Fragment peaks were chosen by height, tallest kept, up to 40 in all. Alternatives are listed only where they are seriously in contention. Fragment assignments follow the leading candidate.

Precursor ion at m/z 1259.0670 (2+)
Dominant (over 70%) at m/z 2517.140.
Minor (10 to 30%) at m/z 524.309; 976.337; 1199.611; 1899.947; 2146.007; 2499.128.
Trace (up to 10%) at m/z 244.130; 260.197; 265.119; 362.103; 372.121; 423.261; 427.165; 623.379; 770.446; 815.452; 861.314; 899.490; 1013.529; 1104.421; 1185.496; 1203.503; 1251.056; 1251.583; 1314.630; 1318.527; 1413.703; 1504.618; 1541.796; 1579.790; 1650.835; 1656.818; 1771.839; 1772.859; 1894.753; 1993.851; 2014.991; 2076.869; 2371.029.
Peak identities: precursor 2517.140; y15 1899.947; y4 524.309; y17 2146.007; y9 1199.611; b8 976.337; b11 1318.527; b7 861.314; y3 423.261; b16 1993.851; b10 1203.503; y11 1413.703; y10 1314.630; y12 1541.796; b17-H2O 2076.869; y8 1013.529; y5 623.379; b19 2371.029; b9 1104.421; y13 1656.818; b10-H2O 1185.496; y6 770.446; y2 260.197; y14 1771.839; b3 372.121; b12 1504.618; y16 2014.991; y7 899.490; internal DK 244.130; b15 1894.753; internal DMD 362.103; internal TY 265.119
Candidate sequences:
  C[Pyro-carbamidomethyl]IDMDKDDKVDWNEFVTYLK (prob. 0.70)
Measured neutral mass: 2516.119 Da

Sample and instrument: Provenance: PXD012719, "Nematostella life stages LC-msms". The sample was obtained from Nematostella vectensis. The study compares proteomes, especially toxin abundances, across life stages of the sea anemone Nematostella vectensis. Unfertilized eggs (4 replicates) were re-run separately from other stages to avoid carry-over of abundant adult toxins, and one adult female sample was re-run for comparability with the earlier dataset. Digestion protease: trypsin. The spectra were recorded on Q Exactive. Where isotope peaks gave a fragment's charge, it was converted to its singly charged m/z.